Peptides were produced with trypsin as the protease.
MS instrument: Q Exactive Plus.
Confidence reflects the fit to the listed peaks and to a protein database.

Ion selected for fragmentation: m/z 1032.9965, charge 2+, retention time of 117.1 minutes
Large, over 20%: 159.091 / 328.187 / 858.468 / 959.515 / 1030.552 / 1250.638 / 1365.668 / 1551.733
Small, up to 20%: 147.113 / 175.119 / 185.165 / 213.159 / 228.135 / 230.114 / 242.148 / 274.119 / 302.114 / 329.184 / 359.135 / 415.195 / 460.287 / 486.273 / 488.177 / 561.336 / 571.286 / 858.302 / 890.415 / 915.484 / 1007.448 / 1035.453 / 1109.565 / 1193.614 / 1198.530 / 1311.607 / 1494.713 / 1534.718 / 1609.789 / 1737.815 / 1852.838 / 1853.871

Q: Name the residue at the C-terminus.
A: Arginine, written R.

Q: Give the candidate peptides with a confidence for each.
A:
1) VLDWGEDGYATPAETTALR (99%)

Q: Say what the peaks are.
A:
159.091,immonium W
175.119,y1
185.165,a2
213.159,b2
274.119,DW-28 internal
302.114,DW internal
328.187,b3
359.135,DWG internal
415.195,LDW internal
460.287,y4
488.177,DWGE internal
561.336,y5
571.286,b5
858.468,y8
959.515,y9
1007.448,a9
1030.552,y10
1035.453,b9
1193.614,y11
1250.638,y12
1365.668,y13
1494.713,y14
1534.718,y15-17
1551.733,y15
1737.815,y16
1852.838,y17

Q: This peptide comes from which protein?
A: (thale cress) hypothetical protein (AT9943_LOCUS14375, A0A7G2EX61), residues 111 to 129; number of other genes with the same peptide: 1.